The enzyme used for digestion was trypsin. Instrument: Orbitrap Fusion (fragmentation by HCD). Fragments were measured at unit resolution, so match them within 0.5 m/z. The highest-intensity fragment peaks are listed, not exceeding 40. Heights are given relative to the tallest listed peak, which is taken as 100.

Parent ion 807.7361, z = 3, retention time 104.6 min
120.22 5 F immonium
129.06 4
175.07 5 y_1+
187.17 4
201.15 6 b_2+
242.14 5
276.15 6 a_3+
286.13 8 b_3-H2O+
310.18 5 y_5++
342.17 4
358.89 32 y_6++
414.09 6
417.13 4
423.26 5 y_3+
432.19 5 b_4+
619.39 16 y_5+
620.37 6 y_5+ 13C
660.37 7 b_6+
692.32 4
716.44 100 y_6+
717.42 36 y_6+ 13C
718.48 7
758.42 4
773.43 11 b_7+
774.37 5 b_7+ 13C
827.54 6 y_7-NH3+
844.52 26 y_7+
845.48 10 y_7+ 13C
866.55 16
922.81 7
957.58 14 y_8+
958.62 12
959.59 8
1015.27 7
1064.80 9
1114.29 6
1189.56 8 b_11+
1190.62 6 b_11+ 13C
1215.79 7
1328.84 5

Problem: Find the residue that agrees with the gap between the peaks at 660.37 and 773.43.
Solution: The residue matching the gap of 113.06 is leucine or isoleucine (L/I), residue mass 113.08.

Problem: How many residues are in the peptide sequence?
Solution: The peptide is 21 residues long.

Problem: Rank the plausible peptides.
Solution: LSCQPMLSVDDFQLQPPVTFR, probability 99%